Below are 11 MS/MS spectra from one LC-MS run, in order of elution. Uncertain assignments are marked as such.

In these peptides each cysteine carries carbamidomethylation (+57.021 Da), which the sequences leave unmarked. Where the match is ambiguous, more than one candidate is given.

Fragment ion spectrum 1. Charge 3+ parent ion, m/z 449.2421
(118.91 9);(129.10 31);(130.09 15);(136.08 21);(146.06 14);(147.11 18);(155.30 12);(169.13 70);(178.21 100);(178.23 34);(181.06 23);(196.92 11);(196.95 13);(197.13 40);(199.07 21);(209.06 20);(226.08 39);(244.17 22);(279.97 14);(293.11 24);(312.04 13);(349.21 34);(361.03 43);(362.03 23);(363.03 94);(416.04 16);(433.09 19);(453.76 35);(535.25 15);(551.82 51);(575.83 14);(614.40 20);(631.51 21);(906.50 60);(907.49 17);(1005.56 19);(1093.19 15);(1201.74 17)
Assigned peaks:
906.50	y6
551.82	y8++
226.08	b2-H2O
453.76	y6++
129.10	y1-H2O
244.17	y2
136.08	Imm-Y
614.40	y4
1005.56	y7
147.11	y1
535.25	YEK[GG] internal
130.09	y1-NH3
Possible peptides: {"ENPVYEK[GG]KPK": "55%", "ENPVYEKK[GG]PK": "45%"}
These differ only in where the modification sits.

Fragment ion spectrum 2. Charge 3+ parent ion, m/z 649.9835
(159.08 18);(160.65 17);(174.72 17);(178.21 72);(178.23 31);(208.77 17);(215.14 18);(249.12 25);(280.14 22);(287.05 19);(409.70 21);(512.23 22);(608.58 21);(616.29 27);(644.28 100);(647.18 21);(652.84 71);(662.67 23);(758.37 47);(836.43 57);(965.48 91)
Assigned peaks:
644.28	b6
965.48	y7
652.84	y9++
836.43	y6
616.29	a6
280.14	b3
512.23	b5-H2O
Possible peptides: {"AAHSYNPK[GG]EFEWNLK": "90%"}

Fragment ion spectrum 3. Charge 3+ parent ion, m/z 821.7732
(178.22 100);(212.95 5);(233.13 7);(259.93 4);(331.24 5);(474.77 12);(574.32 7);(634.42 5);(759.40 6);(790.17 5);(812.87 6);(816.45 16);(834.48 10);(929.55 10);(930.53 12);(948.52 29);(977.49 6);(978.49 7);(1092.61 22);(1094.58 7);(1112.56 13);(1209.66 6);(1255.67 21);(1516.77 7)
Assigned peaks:
948.52	b9
1092.61	y8
1255.67	y9
816.45	y6
474.77	b9++
930.53	b9-H2O
929.55	y7
834.48	b8
574.32	y5
1516.77	b13-H2O
331.24	y3
Possible peptides: {"IALHTALNNPYYYLK[GG]NEALK": "90%"}

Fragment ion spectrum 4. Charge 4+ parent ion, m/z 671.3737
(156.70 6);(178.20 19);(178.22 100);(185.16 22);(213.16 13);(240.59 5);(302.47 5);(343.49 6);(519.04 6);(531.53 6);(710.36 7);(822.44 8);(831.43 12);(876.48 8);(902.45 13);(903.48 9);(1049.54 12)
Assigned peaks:
185.16	a2
902.45	y8
213.16	b2
1049.54	y9
831.43	y7
Possible peptides: {"LVLIGSNHSLPFLK[GG]FATNEAIQR": "60%"}

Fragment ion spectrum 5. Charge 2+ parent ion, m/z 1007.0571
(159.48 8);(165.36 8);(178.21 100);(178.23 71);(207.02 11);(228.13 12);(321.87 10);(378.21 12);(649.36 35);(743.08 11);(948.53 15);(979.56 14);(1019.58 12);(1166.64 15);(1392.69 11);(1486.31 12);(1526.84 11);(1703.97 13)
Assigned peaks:
649.36	y5
1166.64	y10
948.53	y8
378.21	b3
1019.58	y9
Possible peptides: {"LYTINK[GG]FASVLPEYLK": "90%"}

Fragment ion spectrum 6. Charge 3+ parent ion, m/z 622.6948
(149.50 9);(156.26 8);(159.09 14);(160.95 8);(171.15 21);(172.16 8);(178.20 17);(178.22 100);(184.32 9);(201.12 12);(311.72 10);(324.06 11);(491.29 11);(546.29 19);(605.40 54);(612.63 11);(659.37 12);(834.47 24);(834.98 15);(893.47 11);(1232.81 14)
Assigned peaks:
834.47	y13++
171.15	a2
546.29	y4
659.37	y5
Possible peptides: {"VVPSLK[GG]LQDLIEEIR": "60%"}

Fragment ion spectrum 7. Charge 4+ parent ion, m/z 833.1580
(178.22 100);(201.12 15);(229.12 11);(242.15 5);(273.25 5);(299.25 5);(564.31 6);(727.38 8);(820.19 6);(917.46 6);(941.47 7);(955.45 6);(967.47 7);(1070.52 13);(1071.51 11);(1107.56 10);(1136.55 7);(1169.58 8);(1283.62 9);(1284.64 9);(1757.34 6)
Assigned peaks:
201.12	a2
1070.52	y8
229.12	b2
1107.56	b10
1283.62	y10
1169.58	y9
727.38	y5
941.47	y7
564.31	y4
Possible peptides: {"DLVGMGHHFLPSEPTK[GG]WNVEDVYEFIR": "90%"}

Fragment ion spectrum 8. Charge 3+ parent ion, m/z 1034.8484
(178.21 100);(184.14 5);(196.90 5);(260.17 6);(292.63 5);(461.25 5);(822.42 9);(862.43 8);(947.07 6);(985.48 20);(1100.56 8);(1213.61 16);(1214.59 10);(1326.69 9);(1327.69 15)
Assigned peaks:
985.48	y7
1213.61	y9
1327.69	y10 13C
822.42	y6
1326.69	y10
1100.56	b10-H2O
862.43	b8
461.25	b3
Possible peptides: {"FAK[GG]ATGATQQDANASSLLDIYSFWLNR": "60%"}

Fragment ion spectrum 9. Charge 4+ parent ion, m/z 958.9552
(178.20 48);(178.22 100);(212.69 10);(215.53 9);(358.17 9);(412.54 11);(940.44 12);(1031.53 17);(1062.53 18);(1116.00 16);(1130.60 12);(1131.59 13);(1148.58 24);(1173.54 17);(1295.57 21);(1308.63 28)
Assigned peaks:
1295.57	y20++
1031.53	b9
940.44	y7
1130.60	b10
Possible peptides: {"LKAEDFIVDVINMDYGMQEK[GG]NPIDHVSFYCK": "55%"}

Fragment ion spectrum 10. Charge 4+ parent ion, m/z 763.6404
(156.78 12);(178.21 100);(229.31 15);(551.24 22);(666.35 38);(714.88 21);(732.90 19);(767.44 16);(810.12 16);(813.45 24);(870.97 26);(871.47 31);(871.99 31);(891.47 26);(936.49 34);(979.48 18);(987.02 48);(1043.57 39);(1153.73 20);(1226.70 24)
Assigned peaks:
987.02	y17++
1043.57	y18++
936.49	y16++
871.47	y15++ 13C
870.97	y15++
1226.70	y10
813.45	y14++
551.24	b5
Possible peptides: {"SSFQTMQGVITMDGTLQALAQIFK[GG]HGK": "75%", "SSFQTMQGVITMDGTLQALAQIFKHGK[GG]": "15%"}
These differ only in where the modification sits.

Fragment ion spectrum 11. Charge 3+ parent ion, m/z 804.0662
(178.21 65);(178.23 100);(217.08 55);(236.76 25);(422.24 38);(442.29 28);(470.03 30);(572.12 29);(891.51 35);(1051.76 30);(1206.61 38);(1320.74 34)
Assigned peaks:
217.08	b2
422.24	y3
891.51	y6
Possible peptides: {"TDSDEEVAMLLDTVQK[GG]VFQK": "60%"}

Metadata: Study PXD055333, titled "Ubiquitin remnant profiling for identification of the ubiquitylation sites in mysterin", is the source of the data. The sample analysed here came from Homo sapiens. Sample conditions: strain: HEK293T; material: cells; genotype: mysterin RING finger mutant (H4014N) overexpression; extract: K-ε-GG ubiquitin remnant peptide enrichment. Proteins were subjected to digestion with trypsin. Fragment spectra were generated by HCD and measured on Orbitrap Fusion Lumos.